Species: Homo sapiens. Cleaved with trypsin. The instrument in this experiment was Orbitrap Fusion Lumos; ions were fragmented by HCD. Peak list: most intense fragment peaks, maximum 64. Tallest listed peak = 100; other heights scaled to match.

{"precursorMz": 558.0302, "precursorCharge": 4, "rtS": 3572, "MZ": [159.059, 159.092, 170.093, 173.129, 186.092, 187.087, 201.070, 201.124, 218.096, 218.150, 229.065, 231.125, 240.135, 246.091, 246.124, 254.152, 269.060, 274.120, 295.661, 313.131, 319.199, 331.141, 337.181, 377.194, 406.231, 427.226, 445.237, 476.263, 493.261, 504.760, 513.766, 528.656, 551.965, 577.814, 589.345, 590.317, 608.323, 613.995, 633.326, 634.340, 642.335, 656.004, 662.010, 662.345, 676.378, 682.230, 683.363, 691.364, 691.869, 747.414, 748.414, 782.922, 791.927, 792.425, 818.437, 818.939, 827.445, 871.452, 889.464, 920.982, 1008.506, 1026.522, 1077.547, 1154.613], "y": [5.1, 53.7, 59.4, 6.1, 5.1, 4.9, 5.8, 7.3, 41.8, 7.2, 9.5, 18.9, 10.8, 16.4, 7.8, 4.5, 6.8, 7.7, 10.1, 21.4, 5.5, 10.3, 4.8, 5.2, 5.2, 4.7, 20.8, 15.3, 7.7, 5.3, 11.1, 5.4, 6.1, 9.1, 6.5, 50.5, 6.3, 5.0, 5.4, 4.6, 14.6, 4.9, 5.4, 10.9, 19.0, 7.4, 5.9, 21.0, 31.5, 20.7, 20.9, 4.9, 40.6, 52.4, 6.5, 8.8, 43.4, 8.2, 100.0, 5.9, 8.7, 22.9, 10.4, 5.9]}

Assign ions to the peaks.
y_2 218.150
y_3 319.199
y_4 406.231
y_5 493.261
y_6 590.317
y_6++ 295.661
y_7 691.364
y_9 889.464
y_9++ 445.237
y_10 1026.522
y_10++ 513.766
y_11 1154.613
y_11++ 577.814
y_12++ 642.335
y_13++ 691.869
y_14++ 748.414
y_15++ 791.927
y_16++ 827.445
y_16+++ 551.965
y_17+++ 613.995
y_19+++ 662.010
b_2 246.091
y_2-NH3 201.124
y_7-H2O++ 337.181
y_9-H2O 871.452
y_10-H2O 1008.506
y_10-H2O++ 504.760
y_12-H2O++ 633.326
y_15-H2O++ 782.922
y_16-H2O++ 818.437
y_16-NH3++ 818.939
b_2-NH3 229.065
a_2 218.096
int(SW-CO) 246.124
int(SW) 274.120
int(GSW-H2O) 313.131
int(GSW) 331.141
W immonium 159.092
y_19+++ isotope 662.345
y_15++ isotope 792.425

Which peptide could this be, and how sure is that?
* NMGSWASLVQ[Deamidated]KHPTTPSSTAK, 98%

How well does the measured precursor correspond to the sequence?
Theory gives m/z 558.0297; the error is then +1.0 ppm.

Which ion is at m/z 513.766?
That peak, m/z 513.766, is y_10++: the last 10 residues (HPTTPSSTAK), charge 2+.